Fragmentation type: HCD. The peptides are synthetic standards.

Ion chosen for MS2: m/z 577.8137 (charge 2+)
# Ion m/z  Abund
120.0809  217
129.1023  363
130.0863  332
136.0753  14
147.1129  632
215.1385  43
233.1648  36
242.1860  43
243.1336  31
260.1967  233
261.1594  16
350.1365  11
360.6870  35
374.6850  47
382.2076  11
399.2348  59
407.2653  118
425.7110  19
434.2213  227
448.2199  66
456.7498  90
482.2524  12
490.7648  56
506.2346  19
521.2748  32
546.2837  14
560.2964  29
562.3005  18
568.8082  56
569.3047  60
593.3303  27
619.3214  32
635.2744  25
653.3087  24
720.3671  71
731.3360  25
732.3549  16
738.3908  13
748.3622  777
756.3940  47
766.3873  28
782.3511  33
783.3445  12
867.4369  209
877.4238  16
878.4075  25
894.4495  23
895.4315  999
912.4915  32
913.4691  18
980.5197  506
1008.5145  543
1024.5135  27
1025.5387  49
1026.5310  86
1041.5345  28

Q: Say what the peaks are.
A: 147.1129 (y1+ +K) | 260.1967 (y2+ +L) | 407.2653 (y3+ +F) | 593.3303 (y5+ +GE) | 756.3940 (y6+ +Y) | 912.4915 (y7+ +R) | 456.7498 (y7++) | 1041.5345 (y8+ +E) | 521.2748 (y8++) | 243.1336 (b2+ +LE) | 399.2348 (b3+ +R) | 562.3005 (b4+ +Y) | 619.3214 (b5+ +G) | 748.3622 (b6+ +E) | 374.6850 (b6++) | 895.4315 (b7+ +F) | 448.2199 (b7++) | 1008.5145 (b8+ +L) | 129.1023 (y1-H2O+) | 130.0863 (y1-NH3+) | 242.1860 (y2-H2O+) | 1024.5135 (y8-NH3+) | 382.2076 (b3-NH3+) | 731.3360 (b6-NH3+) | 877.4238 (b7-H2O+) | 878.4075 (b7-NH3+) | 215.1385 (a2+) | 720.3671 (a6+) | 867.4369 (a7+) | 980.5197 (a8+) | 568.8082 (prec-H2O++) | 569.3047 (prec-NH3++) | 233.1648 (FL-CO internal) | 261.1594 (FL internal) | 350.1365 (YGE internal) | 506.2346 (ERYG internal) | 120.0809 (immonium F) | 136.0753 (immonium Y)

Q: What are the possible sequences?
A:
1. LERYGEFLK	very high

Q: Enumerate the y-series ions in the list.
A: y1, y2, y3, y5, y6, y7 and y8.

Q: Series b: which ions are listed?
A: b2, b3, b4, b5, b6, b7 and b8.

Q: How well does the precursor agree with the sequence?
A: Calc. m/z 577.8139, error -0.3 ppm.